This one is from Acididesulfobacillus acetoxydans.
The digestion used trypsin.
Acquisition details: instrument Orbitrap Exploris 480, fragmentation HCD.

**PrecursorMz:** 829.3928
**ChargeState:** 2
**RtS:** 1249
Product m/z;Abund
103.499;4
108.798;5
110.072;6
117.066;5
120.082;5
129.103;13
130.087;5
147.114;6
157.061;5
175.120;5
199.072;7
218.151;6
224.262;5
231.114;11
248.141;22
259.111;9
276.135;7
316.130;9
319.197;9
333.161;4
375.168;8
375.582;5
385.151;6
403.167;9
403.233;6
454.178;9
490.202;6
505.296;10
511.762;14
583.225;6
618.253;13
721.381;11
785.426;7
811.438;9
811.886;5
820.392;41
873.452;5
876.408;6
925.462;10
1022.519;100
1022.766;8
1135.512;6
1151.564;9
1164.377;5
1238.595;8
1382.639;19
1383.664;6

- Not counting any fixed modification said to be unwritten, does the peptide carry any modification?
  Nope.

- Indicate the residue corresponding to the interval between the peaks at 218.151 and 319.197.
  With a residue mass of 101.048, threonine (T) matches the gap of 101.046.

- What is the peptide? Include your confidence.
  QFGSSEPGFSESVTAK
Estimated confidence: 0.99

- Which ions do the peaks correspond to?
  - 1022.519: y10
- 820.392: precursor-H2O^2
- 248.141: a2
- 1382.639: y14
- 511.762: y10^2
- 129.103: y1-H2O
- 618.253: b6-H2O
- 721.381: y7
- 505.296: y5
- 925.462: y9
- 316.130: b3-NH3
- 319.197: y3
- 403.167: b4-NH3
- 1151.564: y11
- 259.111: b2-NH3
- 1238.595: y12
- 276.135: b2
- 147.114: y1
- 218.151: y2
- 490.202: b5-NH3
- 130.087: y1-NH3
- 120.082: immonium F
- 333.161: b3

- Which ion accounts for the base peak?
  The identity of the m/z 1022.519 peak is y10: the last 10 residues (PGFSESVTAK), charge 1+.

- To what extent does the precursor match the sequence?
  Using the theoretical m/z of 829.3888, one obtains an error of +4.8 ppm.

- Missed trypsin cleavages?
  No.